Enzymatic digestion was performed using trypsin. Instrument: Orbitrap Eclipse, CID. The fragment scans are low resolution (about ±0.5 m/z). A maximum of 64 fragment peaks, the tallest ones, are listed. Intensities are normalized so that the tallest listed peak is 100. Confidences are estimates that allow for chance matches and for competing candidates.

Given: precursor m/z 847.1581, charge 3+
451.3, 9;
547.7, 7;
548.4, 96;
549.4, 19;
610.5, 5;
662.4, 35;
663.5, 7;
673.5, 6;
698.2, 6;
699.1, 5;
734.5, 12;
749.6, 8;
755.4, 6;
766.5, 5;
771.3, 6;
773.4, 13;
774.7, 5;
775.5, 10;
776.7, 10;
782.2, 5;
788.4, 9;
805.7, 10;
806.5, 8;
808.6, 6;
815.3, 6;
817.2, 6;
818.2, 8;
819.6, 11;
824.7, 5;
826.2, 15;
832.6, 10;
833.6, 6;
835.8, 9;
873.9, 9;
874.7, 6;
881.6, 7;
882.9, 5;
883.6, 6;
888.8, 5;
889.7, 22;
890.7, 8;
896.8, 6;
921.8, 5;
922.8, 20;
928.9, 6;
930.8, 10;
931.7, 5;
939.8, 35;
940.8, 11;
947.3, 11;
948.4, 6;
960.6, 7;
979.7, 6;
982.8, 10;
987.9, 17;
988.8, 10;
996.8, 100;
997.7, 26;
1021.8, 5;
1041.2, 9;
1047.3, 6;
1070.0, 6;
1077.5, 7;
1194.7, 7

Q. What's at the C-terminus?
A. Residue: lysine (K).

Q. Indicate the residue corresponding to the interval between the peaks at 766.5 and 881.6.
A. A gap of 115.1 fits aspartate (D), residue mass 115.0.

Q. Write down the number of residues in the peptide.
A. The peptide has 22 residues.

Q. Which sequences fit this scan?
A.
* VFHLLGVDTLVVTNAAGGLNPK(+304.21) (0.99)

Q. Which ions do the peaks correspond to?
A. 451.3 y1, 548.4 y2, 662.4 y3, 775.5 y4, 832.6 y5, 960.6 y7, 673.5 y11^2+, 610.5 b5, 766.5 b7, 881.6 b8, 1194.7 b11, 698.2 b13^2+, 826.2 b16^2+, 882.9 b18^2+, 939.8 b19^2+, 996.8 b20^2+, 549.4 y2 iso1, 663.5 y3 iso1, 833.6 y5 iso1

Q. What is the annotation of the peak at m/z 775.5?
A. The peak at m/z 775.5 is assigned to y4, which represents the last 4 residues (LNPK), charge 1+.